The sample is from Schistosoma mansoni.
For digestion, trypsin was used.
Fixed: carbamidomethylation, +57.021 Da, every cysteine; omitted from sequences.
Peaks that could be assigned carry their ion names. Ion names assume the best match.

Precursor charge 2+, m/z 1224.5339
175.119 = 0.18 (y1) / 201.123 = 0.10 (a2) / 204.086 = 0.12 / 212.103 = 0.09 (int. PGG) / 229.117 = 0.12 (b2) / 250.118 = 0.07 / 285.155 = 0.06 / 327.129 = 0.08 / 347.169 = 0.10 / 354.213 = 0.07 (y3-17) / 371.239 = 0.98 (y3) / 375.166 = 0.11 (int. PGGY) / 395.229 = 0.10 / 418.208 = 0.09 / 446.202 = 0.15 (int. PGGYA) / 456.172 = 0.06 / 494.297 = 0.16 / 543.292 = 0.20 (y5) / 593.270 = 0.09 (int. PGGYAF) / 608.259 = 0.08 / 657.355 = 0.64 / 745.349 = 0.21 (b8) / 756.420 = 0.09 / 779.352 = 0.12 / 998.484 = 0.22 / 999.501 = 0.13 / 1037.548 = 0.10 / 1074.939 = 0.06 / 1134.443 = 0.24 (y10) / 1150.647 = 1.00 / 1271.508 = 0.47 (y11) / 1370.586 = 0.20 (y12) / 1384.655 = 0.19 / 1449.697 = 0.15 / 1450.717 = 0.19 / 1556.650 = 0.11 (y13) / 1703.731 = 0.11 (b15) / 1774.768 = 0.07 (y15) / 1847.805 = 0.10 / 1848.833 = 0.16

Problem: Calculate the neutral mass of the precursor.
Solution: 2447.053 Da; that is (m/z − 1.00728) times 2.

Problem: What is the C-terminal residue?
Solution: Residue: arginine (R).

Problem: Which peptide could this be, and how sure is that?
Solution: VEAPGGYAFWVHNCDSDGDPVR (0.99)

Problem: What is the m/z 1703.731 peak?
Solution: m/z 1703.731 represents b15, namely the first 15 residues (VEAPGGYAFWVHNCD), charge 1+.

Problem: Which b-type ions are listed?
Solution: b2, b8 and b15.